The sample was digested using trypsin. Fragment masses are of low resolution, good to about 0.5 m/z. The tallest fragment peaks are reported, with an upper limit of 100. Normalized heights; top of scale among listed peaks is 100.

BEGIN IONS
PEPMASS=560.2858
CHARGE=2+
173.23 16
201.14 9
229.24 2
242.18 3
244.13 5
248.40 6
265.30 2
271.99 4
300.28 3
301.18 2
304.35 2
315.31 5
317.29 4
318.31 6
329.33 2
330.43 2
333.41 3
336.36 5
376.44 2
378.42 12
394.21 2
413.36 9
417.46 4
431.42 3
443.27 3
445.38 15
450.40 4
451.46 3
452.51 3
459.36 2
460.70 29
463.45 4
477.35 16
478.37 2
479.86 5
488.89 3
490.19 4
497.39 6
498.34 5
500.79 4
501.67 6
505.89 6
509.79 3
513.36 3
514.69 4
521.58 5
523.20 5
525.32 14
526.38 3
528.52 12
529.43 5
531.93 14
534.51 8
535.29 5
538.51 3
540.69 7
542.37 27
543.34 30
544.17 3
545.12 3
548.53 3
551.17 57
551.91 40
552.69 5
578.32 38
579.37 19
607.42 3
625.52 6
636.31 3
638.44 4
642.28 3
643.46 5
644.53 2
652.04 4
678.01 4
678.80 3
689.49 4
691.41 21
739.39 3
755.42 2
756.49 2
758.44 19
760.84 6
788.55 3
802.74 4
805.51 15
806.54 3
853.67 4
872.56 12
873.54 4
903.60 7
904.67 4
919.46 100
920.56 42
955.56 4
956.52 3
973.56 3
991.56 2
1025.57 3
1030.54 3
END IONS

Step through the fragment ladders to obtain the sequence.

The neutral mass is 1118.557 Da for the 2+ precursor at m/z 560.2858.

y series | from C-terminus | start H2O + H+ (19.018):
y 477.35: +458.33 = a gap of unknown composition
y 578.32: +100.97 = T
y 691.41: +113.09 = L/I
y 805.51: +114.10 = N
y 919.46: +113.95 = N
How far from the last y ion to MH+? 200.10 = possibly A + E, or C + P, or L/I + S, or T + V (order not shown)

b ions, from the N-terminus, starting at a proton (1.007):
b2 201.14: +200.13 = possibly A + E, or C + P, or L/I + S, or T + V (order not shown)
b3 315.31: +114.17 = N
b5 542.37: +227.06 = possibly A + R, or K/Q + V, or L/I + N (order not shown)
b6 643.46: +101.09 = T
b8 872.56: +229.10 = possibly D + N, or K/Q + T (order not shown)
b9 973.56: +101.00 = T
Mass difference, last b ion to MH+ minus H2O: 127.99 = K/Q

Combined: [gap 200.13]NNLT[gap 229.10]T(K/Q). These steps give only the mass of each gap. L is written for L/I.

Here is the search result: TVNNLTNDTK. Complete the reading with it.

Gap 200.13 -> TV (200.116)
Gap 229.10 -> ND (229.070)
Calculated mass 1118.557 Da; observed 1118.557 Da.

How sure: near certain, 99%
Interpreted peaks: 919.46 y8 | 551.17 precursor-H2O++ | 920.56 y8 13C | 578.32 y5 | 460.70 y8++ | 542.37 b5 | 691.41 y6 | 579.37 y5 13C | 173.23 a2 | 477.35 y4 | 805.51 y7 | 525.32 b5-NH3 | 872.56 b8 | 201.14 b2 | 315.31 b3 | 643.46 b6 | 955.56 b9-H2O | 873.54 b8 13C | 739.39 b7-H2O | 526.38 b5-NH3 13C | 973.56 b9 | 806.54 y7 13C | 478.37 y4 13C | 644.53 b6 13C